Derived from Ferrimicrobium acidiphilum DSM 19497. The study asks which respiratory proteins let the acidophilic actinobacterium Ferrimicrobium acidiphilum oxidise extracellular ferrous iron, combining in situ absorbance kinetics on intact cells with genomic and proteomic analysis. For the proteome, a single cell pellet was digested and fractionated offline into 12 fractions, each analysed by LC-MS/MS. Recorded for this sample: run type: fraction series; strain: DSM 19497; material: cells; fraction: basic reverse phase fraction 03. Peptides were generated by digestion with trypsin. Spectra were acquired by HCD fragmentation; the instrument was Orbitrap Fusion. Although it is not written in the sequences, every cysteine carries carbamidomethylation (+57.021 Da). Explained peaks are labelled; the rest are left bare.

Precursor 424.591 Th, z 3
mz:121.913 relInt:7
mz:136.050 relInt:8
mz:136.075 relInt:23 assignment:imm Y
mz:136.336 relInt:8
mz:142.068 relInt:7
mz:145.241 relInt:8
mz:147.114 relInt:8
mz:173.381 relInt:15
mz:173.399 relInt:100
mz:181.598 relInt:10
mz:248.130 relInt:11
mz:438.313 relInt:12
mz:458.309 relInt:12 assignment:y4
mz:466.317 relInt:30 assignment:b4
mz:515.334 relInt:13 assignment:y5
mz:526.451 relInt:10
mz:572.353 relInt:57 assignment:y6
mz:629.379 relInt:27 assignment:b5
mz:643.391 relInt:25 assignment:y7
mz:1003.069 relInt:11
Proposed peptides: {"RPVIYAGGGLIR": "90%"}
Mods: none
Formula: C58H98N18O14
Theoretical neutral mass: 1270.7510 Da
Explained intensity: 46%
Cleavages seen: 5 of 11
Protein match: Acetolactate synthase (ilvB1, A0A0D8FW45)
Location: 204-215
Organism: Ferrimicrobium acidiphilum